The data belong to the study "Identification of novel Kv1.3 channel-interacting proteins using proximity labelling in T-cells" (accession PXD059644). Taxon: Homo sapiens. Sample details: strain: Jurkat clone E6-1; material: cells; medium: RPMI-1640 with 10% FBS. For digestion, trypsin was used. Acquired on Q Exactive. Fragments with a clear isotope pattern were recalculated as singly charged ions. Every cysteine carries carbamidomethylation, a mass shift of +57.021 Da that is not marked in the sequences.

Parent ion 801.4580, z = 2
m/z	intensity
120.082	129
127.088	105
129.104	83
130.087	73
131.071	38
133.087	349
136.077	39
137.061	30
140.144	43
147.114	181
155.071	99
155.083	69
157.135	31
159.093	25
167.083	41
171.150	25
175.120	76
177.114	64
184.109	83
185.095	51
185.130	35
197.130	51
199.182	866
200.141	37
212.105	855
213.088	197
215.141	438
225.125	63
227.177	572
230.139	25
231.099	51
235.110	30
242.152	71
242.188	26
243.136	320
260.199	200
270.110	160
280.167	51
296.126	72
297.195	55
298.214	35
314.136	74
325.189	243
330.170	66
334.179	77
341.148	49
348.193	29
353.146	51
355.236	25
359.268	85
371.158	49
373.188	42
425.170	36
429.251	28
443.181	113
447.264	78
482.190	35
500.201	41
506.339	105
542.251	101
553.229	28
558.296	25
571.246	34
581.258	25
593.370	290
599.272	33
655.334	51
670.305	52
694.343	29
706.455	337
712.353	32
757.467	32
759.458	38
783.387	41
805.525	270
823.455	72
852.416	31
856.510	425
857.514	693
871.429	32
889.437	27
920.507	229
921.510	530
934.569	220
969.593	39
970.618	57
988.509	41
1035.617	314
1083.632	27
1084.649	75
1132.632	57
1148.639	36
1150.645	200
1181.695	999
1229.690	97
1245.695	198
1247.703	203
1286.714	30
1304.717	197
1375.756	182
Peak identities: 147.11 [y1], 260.20 [y2], 359.27 [y3], 506.34 [y4], 593.37 [y5], 706.46 [y6], 805.53 [y7], 934.57 [y8], 1035.62 [y9], 1150.65 [y10], 1247.70 [y11], 1304.72 [y12], 1375.76 [y13], 227.18 [b2], 298.21 [b3], 355.24 [b4], 129.10 [y1-H2O], 130.09 [y1-NH3], 242.19 [y2-H2O], 1132.63 [y10-H2O], 1229.69 [y11-H2O], 1286.71 [y12-H2O], 199.18 [a2], 242.15 [internal LAG], 270.11 [internal GPD], 296.13 [internal PDT-H2O], 314.14 [internal PDT], 330.17 [internal TEV], 334.18 [internal SFV], 341.15 [internal AGPD], 348.19 [internal LSF], 371.16 [internal GPDT], 443.18 [internal PDTE], 447.26 [internal VLSF], 542.25 [internal PDTEV], 655.33 [internal PDTEVL], 120.08 [imm F]
Top hit: LLAGPDTEVLSFVLK
Estimated probability: 0.99
Theoretical neutral mass: 1600.9076 Da
Share of listed intensity explained: 43%
Backbone bonds with an ion: 13 of 14
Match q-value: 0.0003
From protein: Ras association domain-containing protein 5 (RASSF5, Q8WWW0)
Organism: Homo sapiens
Residues whose order the peaks leave open: none